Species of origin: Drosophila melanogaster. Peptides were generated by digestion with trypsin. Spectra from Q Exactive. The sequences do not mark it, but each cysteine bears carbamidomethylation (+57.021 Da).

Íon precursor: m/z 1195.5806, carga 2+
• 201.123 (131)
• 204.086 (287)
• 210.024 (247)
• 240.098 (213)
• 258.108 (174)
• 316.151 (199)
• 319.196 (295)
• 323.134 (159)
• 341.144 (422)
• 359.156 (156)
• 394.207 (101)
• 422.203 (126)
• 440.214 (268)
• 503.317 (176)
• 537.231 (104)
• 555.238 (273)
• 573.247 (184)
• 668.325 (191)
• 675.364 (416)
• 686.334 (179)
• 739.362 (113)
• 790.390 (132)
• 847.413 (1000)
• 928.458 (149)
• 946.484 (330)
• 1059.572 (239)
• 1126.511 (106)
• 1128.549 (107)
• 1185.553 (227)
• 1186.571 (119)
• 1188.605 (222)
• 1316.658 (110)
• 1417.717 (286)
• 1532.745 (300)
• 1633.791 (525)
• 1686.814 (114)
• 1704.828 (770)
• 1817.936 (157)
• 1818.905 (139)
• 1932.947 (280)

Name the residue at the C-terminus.
Lysine, K.

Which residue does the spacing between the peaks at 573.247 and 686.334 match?
The residue matching the gap of 113.087 is leucine or isoleucine (L/I), residue mass 113.084.

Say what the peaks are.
[(319.196, "y3"), (503.317, "y5"), (675.364, "y7"), (790.390, "y8"), (847.413, "y9"), (946.484, "y10"), (1059.572, "y11"), (1188.605, "y12"), (1316.658, "y13"), (1417.717, "y14"), (1532.745, "y15"), (1633.791, "y16"), (1704.828, "y17"), (1817.936, "y18"), (1932.947, "y19"), (258.108, "b2"), (359.156, "b3"), (573.247, "b5"), (686.334, "b6"), (201.123, "y2-NH3"), (928.458, "y10-H2O"), (1686.814, "y17-H2O"), (240.098, "b2-H2O"), (341.144, "b3-H2O"), (440.214, "b4-H2O"), (555.238, "b5-H2O"), (668.325, "b6-H2O"), (739.362, "b7-H2O"), (1186.571, "prec-H2O++"), (316.151, "internal-TVD")]

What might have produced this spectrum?
EQTVDIATDTQELVGDGDAITAK 99%